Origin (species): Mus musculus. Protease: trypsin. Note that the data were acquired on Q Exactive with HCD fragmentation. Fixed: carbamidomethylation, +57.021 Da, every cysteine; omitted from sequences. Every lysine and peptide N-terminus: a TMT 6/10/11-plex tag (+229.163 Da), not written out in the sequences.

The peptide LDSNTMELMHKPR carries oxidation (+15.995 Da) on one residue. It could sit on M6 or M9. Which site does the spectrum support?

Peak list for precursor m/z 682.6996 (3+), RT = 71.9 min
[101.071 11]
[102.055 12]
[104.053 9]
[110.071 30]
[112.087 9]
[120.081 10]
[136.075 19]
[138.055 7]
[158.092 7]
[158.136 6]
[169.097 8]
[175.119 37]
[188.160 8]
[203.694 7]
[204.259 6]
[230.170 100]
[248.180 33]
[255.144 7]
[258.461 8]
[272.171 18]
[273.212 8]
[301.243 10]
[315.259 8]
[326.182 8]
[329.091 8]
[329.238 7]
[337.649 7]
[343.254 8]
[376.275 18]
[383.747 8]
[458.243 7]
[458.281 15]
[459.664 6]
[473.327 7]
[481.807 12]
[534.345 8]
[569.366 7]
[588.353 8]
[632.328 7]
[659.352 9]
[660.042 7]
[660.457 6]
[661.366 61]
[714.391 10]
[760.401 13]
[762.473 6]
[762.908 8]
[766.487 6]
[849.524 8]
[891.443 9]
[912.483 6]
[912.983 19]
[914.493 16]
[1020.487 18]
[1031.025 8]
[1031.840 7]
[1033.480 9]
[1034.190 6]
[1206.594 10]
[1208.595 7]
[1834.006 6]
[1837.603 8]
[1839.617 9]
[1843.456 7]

With the modification at M9, the peptide reads LDSNTMELM(+15.99)HKPR. b6 at 891.443 and b7 at 1020.487: consistent with M9, not with M6.

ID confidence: 0.99
Marked peaks: 175.119 (y1) | 272.171 (y2) | 766.487 (y4) | 383.747 (y4^2) | 343.254 (b1) | 458.281 (b2) | 659.352 (b4) | 760.401 (b5) | 891.443 (b6) | 1020.487 (b7) | 158.092 (y1-NH3) | 255.144 (y2-NH3) | 849.524 (y5-CH4SO) | 315.259 (a1) | 661.366 (precursor-CH4SO^3) | 102.055 (imm. E) | 104.053 (imm. M) | 110.071 (imm. H) | 112.087 (imm. R-NH3) | 230.170 (intact tag)